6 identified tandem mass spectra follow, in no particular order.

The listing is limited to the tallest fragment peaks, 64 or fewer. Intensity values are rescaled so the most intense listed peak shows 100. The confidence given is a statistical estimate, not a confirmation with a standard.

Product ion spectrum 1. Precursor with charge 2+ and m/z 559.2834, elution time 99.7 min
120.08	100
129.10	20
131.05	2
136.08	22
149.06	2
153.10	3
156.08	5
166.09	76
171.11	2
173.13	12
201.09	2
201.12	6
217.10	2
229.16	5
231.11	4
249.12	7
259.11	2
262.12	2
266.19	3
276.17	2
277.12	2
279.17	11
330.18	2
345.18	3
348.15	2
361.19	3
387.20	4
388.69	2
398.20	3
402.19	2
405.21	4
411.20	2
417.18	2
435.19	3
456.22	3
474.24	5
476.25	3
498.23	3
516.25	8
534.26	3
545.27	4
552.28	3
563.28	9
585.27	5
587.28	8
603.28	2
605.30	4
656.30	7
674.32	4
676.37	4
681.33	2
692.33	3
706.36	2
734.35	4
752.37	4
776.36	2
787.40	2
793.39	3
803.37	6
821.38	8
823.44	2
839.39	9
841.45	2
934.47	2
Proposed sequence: EFKEAFSLF
Estimated confidence: secure
Protein match: Calmodulin isoform X1 (LOC113505800, A0A7E5WVW2)
Order taken from the database: E1-F2
Explained peaks:
- 120.08: F immonium
- 166.09: y1
- 173.13: internal-SL-CO
- 201.09: internal-EA
- 201.12: internal-SL
- 249.12: a2
- 259.11: b2-H2O
- 276.17: internal-FK
- 277.12: b2
- 279.17: y2
- 348.15: internal-EAF
- 387.20: b3-H2O
- 405.21: b3
- 411.20: b7-H2O++
- 435.19: internal-EAFS
- 476.25: internal-FKEA
- 516.25: b4-H2O
- 534.26: b4
- 587.28: b5-H2O
- 605.30: b5
- 734.35: b6-H2O
- 752.37: b6
- 821.38: b7-H2O
- 823.44: y7-H2O
- 839.39: b7
- 841.45: y7
- 934.47: b8-H2O

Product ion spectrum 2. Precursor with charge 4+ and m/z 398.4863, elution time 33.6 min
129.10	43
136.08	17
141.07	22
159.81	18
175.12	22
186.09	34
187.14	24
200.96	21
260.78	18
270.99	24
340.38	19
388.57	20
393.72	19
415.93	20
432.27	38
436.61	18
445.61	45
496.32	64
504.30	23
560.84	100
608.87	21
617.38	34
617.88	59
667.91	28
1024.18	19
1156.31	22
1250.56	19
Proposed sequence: ANATIEKPKHGRRL
Estimated confidence: probable
Protein match: Glucose-induced degradation protein 8 homolog isoform X1 (LOC113502272, A0A7E5WFU8)
Order taken from the database: A1-N2, P8-L14
Explained peaks:
- 186.09: b2
- 432.27: y7++
- 445.61: y11+++
- 496.32: y8++
- 560.84: y9++
- 608.87: y10-NH3++
- 617.38: y10++
- 667.91: y11++

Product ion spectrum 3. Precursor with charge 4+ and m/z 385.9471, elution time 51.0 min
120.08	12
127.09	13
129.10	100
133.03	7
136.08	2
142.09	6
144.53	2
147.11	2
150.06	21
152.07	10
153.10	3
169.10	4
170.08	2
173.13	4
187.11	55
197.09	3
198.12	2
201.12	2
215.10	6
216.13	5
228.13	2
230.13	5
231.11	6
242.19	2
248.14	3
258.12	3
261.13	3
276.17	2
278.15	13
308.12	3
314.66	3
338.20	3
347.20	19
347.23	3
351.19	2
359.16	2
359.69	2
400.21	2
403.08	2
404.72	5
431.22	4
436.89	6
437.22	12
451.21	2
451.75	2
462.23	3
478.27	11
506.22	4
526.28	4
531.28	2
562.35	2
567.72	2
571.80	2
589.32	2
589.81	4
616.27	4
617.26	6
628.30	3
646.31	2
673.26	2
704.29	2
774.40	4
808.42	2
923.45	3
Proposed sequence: DVQFKN[+0.9840]DSKSIKM
Estimated confidence: secure
Protein match: Kinesin-like protein KIF20B isoform X1 (LOC113499871, A0A7E5W7P1)
Order taken from the database: D1-V2, S8-K9, S10-I11
Explained peaks:
- 120.08: F immonium
- 150.06: y1
- 187.11: a2
- 197.09: b2-H2O
- 215.10: b2
- 261.13: y2-NH3
- 278.15: y2
- 338.20: y6-H2O++
- 347.20: y6++
- 351.19: y9+++
- 359.16: internal-KN[+0.9840]D
- 400.21: y10+++
- 404.72: y7++
- 462.23: y8++
- 478.27: y4
- 506.22: internal-FKN[+0.9840]D
- 526.28: y9++
- 808.42: y7
- 923.45: y8

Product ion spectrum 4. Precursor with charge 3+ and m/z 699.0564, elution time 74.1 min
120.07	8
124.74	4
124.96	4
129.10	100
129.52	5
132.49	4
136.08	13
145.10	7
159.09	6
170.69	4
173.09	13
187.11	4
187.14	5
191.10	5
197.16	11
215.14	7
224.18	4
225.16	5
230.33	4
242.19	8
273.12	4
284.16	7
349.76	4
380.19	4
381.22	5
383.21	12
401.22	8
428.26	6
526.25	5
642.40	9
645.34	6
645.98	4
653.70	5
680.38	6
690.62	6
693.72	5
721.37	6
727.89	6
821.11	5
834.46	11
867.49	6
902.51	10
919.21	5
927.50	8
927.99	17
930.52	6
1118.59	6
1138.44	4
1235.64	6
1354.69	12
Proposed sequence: KLWTLVSEQSRLKYATAT
Estimated confidence: probable
Protein match: Large ribosomal subunit protein uL15 (LOC113508582, A0A7E5X521)
Order taken from the database: K1-L2, T4-L5, S7-K13, Y14-A15
Explained peaks:
- 120.07: y1
- 136.08: Y immonium
- 159.09: W immonium
- 173.09: y2-H2O
- 191.10: y2
- 224.18: b2-H2O
- 225.16: b2-NH3
- 242.19: b2
- 383.21: internal-LWT-H2O
- 401.22: internal-LWT
- 428.26: b3
- 526.25: y5
- 642.40: b5
- 834.46: y15++
- 902.51: b15++
- 927.50: y16++
- 927.99: y16++ isotope
- 1354.69: y12

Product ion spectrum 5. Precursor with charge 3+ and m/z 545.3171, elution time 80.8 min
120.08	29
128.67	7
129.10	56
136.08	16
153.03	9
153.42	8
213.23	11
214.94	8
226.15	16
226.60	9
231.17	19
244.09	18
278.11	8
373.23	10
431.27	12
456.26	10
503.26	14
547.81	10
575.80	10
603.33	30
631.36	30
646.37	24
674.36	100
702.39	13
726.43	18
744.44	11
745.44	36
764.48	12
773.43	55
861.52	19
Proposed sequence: DRALFAVPKNYKLV
Estimated confidence: probable
Protein match: Cleavage and polyadenylation specificity factor subunit 5 (LOC113508922, A0A7E5X3X5)
Order taken from the database: D1-L4, K9-K12, L13-V14
Explained peaks:
- 120.08: F immonium
- 136.08: Y immonium
- 226.15: internal-PK
- 231.17: y2
- 278.11: internal-NY
- 431.27: y7++
- 456.26: b4
- 503.26: internal-PKNY
- 547.81: b10-H2O++
- 603.33: b5
- 631.36: internal-PKNYK
- 646.37: a6
- 674.36: b6
- 702.39: b12++
- 744.44: internal-PKNYKL
- 745.44: a7
- 764.48: y6
- 773.43: b7
- 861.52: y7

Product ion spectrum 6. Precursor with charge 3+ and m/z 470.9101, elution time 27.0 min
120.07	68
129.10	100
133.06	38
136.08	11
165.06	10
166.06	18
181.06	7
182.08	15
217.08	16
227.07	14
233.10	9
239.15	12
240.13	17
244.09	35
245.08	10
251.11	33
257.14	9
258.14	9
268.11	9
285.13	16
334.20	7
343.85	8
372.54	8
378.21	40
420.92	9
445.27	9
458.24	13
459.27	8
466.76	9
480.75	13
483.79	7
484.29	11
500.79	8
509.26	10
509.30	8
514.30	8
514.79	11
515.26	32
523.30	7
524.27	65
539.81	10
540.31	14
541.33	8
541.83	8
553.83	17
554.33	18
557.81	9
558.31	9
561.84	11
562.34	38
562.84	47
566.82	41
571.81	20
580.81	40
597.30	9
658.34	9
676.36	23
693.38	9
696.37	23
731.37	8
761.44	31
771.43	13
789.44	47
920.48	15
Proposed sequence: DQKPTPRHSIMT
Estimated confidence: probable
Protein match: Longitudinals lacking protein, isoforms F/I/K/T-like isoform X4 (LOC113498135, A0A7E5VZX1)
Order taken from the database: D1-Q2, K3-H8
Explained peaks:
- 120.07: y1
- 227.07: b2-NH3
- 233.10: y2-H2O
- 244.09: b2
- 251.11: y2
- 480.75: b8++
- 515.26: b9-H2O++
- 524.27: b9++
- 571.81: b10-H2O++
- 580.81: b10++
- 676.36: internal-PTPRHS

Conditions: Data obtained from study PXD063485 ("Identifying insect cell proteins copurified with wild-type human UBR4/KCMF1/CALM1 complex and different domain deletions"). Sampled organism(s): Trichoplusia ni. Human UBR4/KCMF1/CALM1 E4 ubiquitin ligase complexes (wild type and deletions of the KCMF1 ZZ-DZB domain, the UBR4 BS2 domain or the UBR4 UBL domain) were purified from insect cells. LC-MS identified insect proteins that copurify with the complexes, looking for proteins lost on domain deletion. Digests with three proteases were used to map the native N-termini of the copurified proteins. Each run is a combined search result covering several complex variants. Conditions of this sample: strain: High Five cells; material: purified recombinant human UBR4/KCMF1/CALM1 complex with copurified insect proteins; extract: HisTrap affinity and size-exclusion purification. Digested with Asp-N. MS/MS on Orbitrap Exploris 480, fragmentation by HCD.